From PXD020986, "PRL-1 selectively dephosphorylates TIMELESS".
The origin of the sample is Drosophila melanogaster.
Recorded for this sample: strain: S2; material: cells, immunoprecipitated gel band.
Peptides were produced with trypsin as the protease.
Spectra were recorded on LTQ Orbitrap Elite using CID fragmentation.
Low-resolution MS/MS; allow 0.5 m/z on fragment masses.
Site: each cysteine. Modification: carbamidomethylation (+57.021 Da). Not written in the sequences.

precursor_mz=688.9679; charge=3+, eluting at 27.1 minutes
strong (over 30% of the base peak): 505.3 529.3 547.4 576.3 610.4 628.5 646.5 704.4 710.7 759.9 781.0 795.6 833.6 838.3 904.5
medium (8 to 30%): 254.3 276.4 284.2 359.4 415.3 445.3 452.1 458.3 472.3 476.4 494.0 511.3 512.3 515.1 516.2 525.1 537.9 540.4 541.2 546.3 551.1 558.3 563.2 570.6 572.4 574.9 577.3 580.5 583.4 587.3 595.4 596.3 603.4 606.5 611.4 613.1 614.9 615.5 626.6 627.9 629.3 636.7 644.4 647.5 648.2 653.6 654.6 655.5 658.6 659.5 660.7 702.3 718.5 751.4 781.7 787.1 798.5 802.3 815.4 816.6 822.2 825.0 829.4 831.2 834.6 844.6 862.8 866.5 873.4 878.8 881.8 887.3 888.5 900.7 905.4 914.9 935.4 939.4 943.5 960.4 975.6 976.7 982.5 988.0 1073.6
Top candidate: SSETAAVSNGDAAAEQANDEK, 0.99
Elemental formula: C80H129N25O39 | Theoretical neutral mass: 2063.8879 Da | Mass error: -2.9 ppm | Cleavages seen: 11 of 20
Assignments:
* 458.3 = b5-H2O
* 476.4 = b5
* 505.3 = y4
* 529.3 = b6-H2O
* 547.4 = b6
* 576.3 = y5
* 577.3 = y5+i
* 646.5 = b7
* 647.5 = b7+i
* 704.4 = y6
* 710.7 = y14(2+)
* 759.9 = y15(2+)
* 781.0 = b17(2+)
* 795.6 = y16(2+)
* 815.4 = y7-H2O
* 831.2 = y17(2+)
* 833.6 = y7
* 834.6 = y7+i
* 838.3 = b18(2+)
* 881.8 = y18(2+)
* 904.5 = y8 or b10
* 975.6 = y9
* 976.7 = y9+i